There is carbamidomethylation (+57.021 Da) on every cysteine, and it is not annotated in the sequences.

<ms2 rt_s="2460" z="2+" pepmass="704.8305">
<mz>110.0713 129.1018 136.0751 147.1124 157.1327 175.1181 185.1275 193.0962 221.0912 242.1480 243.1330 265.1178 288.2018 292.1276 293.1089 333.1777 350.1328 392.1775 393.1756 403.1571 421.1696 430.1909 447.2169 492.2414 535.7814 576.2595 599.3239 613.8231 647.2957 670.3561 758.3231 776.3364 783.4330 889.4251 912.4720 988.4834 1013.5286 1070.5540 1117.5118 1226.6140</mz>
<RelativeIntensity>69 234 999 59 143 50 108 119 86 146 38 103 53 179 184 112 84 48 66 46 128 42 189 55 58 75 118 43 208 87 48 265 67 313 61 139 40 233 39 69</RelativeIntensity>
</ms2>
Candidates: {"AGYEVLEAENGEK": "99%"}
Modifications: none
Elemental formula: C60H93N15O24
Monoisotopic mass: 1407.6518 Da
Precursor mass error: -3.8 ppm
Cleavages seen: 9 of 12
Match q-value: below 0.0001
Source protein: Putative Response regulator, CheY-like (NITMOv2_4091, A0A0K2GHP0)
Neutral mass: 1407.646 Da
Order not shown by the fragments: A1-Y3, G11-E12
Peak labels: 129.10 y1-H2O+, 136.08 immonium Y, 147.11 y1+, 193.10 int GY-CO, 221.09 int GY, 243.13 int LE, 265.12 int YE-CO, 292.13 b3+, 293.11 int YE, 333.18 y3+, 350.13 int GYE, 392.18 int YEV, 393.18 a4+, 403.16 b4-H2O+, 421.17 b4+, 430.19 y4-NH3+, 447.22 y4+, 576.26 y5+, 647.30 y6+, 758.32 y7-H2O+, 776.34 y7+, 889.43 y8+, 988.48 y9+

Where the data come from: This sample is of Nitrospira moscoviensis origin. Experimental condition: run type: fraction series; strain: M-1; genome: NZ_CP011801.1; material: cells; medium: NOB mineral salts medium with nitrite; setting: membrane bioreactor, steady state; extract: soluble protein fraction, high pH reversed-phase fractionated; fraction: high pH fraction 8. The enzyme used for digestion was trypsin. The measurements were made on Q Exactive.